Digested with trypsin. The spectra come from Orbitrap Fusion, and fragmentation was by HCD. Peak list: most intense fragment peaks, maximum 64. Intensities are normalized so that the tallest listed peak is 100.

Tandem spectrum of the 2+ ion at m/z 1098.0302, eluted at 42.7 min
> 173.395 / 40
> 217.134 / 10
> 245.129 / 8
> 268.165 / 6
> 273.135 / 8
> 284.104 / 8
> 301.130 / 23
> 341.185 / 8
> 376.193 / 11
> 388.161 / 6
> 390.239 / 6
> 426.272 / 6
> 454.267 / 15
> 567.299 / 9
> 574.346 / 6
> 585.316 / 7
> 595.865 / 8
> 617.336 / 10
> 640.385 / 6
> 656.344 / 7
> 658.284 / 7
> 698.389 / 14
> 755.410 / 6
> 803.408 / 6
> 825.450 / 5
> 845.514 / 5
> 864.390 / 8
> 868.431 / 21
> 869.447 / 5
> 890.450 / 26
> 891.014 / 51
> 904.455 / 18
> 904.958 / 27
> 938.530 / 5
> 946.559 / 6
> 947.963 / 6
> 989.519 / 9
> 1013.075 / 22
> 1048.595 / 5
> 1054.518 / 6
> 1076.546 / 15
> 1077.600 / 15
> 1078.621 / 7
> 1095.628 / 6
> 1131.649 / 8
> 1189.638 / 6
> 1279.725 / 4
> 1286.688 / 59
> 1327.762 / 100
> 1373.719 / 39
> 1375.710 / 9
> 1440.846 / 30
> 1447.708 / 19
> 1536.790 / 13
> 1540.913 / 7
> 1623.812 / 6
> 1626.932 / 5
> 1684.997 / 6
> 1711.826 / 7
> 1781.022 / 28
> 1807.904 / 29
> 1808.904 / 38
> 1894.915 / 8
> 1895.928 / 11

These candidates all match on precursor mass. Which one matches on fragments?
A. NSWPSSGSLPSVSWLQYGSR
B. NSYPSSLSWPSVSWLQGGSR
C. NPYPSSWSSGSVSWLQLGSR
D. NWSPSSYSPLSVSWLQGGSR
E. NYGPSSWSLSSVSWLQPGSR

Option D, NWSPSSYSPLSVSWLQGGSR.

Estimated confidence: 99%
Annotated peaks: 245.129 y2-NH3 | 273.135 a2 | 284.104 b2-NH3 | 301.130 b2 | 376.193 y4 | 388.161 b3 | 617.336 y6 | 803.408 y7 | 890.450 y8 | 904.455 y17²⁺ | 904.958 y17²⁺ M+1 | 947.963 y18²⁺ | 989.519 y9 | 1076.546 y10 | 1189.638 y11 | 1286.688 y12 | 1373.719 y13 | 1536.790 y14 | 1623.812 y15 | 1807.904 y17 | 1808.904 y17 M+1 | 1894.915 y18 | 1895.928 y18 M+1